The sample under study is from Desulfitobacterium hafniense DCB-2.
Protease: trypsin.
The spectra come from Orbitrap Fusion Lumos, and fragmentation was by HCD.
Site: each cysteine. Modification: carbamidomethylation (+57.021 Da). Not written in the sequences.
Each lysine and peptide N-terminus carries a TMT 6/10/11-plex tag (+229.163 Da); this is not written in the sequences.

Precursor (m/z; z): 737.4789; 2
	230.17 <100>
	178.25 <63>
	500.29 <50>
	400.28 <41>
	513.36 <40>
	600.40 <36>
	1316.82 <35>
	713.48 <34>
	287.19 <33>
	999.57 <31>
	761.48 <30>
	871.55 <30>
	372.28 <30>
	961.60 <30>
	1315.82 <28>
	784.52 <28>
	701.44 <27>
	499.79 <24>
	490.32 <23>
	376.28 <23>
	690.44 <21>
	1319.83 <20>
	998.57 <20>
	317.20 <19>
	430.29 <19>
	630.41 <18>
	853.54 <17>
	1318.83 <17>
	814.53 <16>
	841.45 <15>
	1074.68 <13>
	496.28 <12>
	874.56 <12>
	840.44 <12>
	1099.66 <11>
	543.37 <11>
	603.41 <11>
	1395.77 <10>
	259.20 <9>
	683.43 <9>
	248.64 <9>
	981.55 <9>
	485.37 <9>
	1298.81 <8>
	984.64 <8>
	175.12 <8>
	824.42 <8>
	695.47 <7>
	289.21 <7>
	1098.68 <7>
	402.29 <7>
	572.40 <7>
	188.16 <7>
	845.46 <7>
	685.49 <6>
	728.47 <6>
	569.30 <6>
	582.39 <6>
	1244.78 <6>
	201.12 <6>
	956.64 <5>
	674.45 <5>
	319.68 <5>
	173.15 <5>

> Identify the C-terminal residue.
Residue: lysine (K).

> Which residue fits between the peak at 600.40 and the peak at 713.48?
Delta = 113.08; match: leucine or isoleucine (L/I) (residue mass 113.08).

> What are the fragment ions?
376.28 → y1 +K
490.32 → y2 +N
603.41 → y3 +L
690.44 → y4 +S
761.48 → y5 +A
874.56 → y6 +L
961.60 → y7 +S
1074.68 → y8 +L
287.19 → b1 +G
400.28 → b2 +L
513.36 → b3 +L
600.40 → b4 +S
713.48 → b5 +L
784.52 → b6 +A
871.55 → b7 +S
984.64 → b8 +L
1098.68 → b9 +N
582.39 → b4-18
695.47 → b5-18
853.54 → b7-18
259.20 → a1
372.28 → a2
485.37 → a3
572.40 → a4
685.49 → a5
956.64 → a8
728.47 → precursor-18^2
201.12 → int LS
230.17 → tag ion

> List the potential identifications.
GLLSLASLNK - near certain, 99%

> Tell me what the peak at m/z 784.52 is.
For m/z 784.52, the assignment is b6: the first 6 residues (GLLSLA), charge 1+.

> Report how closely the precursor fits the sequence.
Against the calculated m/z of 737.4739, the error is +6.8 ppm.

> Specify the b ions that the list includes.
b1, b2, b3, b4, b5, b6, b7, b8 and b9.

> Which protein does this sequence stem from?
Orn/Lys/Arg decarboxylase major region (Dhaf_0060, B8FY24), residues 369 to 378.